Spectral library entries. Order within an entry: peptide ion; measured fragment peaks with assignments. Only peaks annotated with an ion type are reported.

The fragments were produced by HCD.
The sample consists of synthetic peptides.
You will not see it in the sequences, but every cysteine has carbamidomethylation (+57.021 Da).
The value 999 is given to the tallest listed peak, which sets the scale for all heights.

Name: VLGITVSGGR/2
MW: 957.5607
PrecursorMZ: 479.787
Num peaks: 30
143.1180 59 internal LG-CO
171.1129 25 internal LG
173.1284 13 internal TV-CO
175.1190 25 y1
185.1649 561 a2
201.1235 13 internal TV
213.1598 242 b2
254.1498 17 internal GIT-H2O
270.1811 271 b3
272.1340 10 y3-NH3
272.1612 24 internal GIT
284.1971 15 internal LGI
289.1616 36 y3
355.2705 73 a4
359.1669 38 y4-NH3
364.7063 13 y8-H2O 2+
371.2286 14 internal GITV
376.1938 142 y4
383.2660 10 b4
385.2447 11 internal LGIT
466.3033 12 b5-H2O
475.2625 146 y5
558.3001 13 y6-H2O
559.2859 15 y6-NH3
576.3099 633 y6
689.3940 75 y7
728.4041 28 y8-H2O
729.3951 23 y8-NH3
746.4152 999 y8
859.4995 92 y9
Assignment confidence: 0.99